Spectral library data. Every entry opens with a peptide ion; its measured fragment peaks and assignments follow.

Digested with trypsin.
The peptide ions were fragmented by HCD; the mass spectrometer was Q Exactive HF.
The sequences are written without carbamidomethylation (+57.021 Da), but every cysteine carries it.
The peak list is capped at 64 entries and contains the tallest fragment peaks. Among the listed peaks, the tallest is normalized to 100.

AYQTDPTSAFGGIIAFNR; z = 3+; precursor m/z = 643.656
136.076  24 <Y immonium>
143.118  9 <int(GI-CO)>
171.112  6 <int(GI)>
175.119  15 <y1>
181.097  5 <int(PT-H2O)>
185.129  3 <int(IA)>
191.118  5 <int(AF-CO)>
195.077  4
199.108  4 <int(PT)>
205.097  4 <int(FG)>
207.113  29 <a2>
212.103  4 <int(QT-H2O)>
216.113  4
219.112  5 <int(AF)>
228.134  4 <int(GGI)>
230.113  4 <int(QT)>
235.107  13 <b2>
244.110  8
250.118  6
262.119  9 <int(FN)>
268.129  7
272.135  10 <y2-NH3>
289.161  8 <y2>
292.129  5 <int(YQ)>
300.070  4
327.131  7 <int(QTD-H2O)>
339.165  5
345.140  8 <int(QTD)>
347.207  6
357.177  5 <int(PTSA)>
363.165  9 <b3>
365.975  16
402.178  4
414.679  5
415.181  5 <int(TDPT)>
419.204  6 <y3-NH3>
423.685  4
436.231  34 <y3>
464.213  4 <b4>
490.245  6 <y4-NH3>
507.268  74 <y4>
508.204  4 <int(YQTD)>
555.243  4
561.229  6 <b5-H2O>
579.240  10 <b5>
603.328  4 <y5-NH3>
618.291  5
620.351  100 <y5>
683.304  4
701.308  4
733.436  11 <y6>
790.458  30 <y7>
846.369  7 <b8-H2O>
847.480  80 <y8>
864.370  5 <b8>
917.399  6 <b9-H2O>
935.407  10 <b9>
994.549  26 <y9>
1044.554  5
1065.587  9 <y10>
1116.669  6
1152.617  11 <y11>
1178.517  5 <b12-H2O>
1196.527  5 <b12>
ID confidence: 99%

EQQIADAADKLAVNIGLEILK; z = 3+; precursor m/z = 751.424
171.113  8 <int(AV)>
175.120  7
197.128  11
207.113  10
222.086  10
240.098  86 <b2-H2O>
242.150  9 <int(QI)>
244.128  13 <int(DK)>
257.124  8 <int(QQ)>
258.108  41 <b2>
260.195  12 <y2>
300.155  9 <int(IAD)>
351.131  17
368.157  100 <b3-H2O>
373.280  15 <y3>
386.167  14 <b3>
411.185  10
481.244  29 <b4-H2O>
502.325  10 <y4>
654.848  12
672.426  49 <y6>
681.907  43
685.355  17
749.471  15
784.455  13
785.507  18 <y7>
842.986  12
877.511  17 <y17^2>
899.560  54 <y8>
934.049  16 <y18^2>
982.546  14
998.619  34 <y9>
1026.589  16
1069.679  53 <y10>
1097.592  16
1169.627  13
1182.745  15 <y11>
ID confidence: 99%